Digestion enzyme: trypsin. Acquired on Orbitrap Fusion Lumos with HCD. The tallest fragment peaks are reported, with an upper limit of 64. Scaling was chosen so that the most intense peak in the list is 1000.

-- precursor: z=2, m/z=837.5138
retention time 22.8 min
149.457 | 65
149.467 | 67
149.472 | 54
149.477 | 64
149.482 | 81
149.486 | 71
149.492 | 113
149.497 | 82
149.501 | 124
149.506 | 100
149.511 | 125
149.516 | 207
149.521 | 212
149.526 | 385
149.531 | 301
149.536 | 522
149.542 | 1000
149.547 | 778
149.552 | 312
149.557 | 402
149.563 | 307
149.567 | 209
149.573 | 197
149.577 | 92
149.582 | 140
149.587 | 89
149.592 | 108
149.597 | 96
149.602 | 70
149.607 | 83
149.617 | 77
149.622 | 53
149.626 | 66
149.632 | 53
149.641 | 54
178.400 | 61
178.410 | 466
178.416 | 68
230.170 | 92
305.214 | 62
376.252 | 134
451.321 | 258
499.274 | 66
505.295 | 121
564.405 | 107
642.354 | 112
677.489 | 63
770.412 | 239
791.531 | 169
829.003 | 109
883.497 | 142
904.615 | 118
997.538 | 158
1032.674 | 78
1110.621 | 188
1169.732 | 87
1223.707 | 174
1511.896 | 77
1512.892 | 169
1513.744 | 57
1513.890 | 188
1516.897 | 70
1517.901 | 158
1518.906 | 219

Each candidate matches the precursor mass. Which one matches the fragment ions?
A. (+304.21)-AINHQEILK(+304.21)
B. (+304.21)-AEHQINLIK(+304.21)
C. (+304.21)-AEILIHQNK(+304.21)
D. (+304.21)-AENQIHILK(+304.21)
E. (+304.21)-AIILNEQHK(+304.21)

Chosen: B ((+304.21)-AEHQINLIK(+304.21)). Matched b and y ions per candidate: 8 for A, 16 for B, 5 for C, 10 for D and 3 for E.

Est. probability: 99%
Peaks accounted for: y1 +K(+304.21) at 451.321; y2 +I at 564.405; y3 +L at 677.489; y4 +N at 791.531; y5 +I at 904.615; y6 +Q at 1032.674; y7 +H at 1169.732; b1 +(+304.21)-A at 376.252; b2 +E at 505.295; b3 +H at 642.354; b4 +Q at 770.412; b5 +I at 883.497; b6 +N at 997.538; b6++ at 499.274; b7 +L at 1110.621; b8 +I at 1223.707; p-NH3++ at 829.003; cleaved tag at 305.214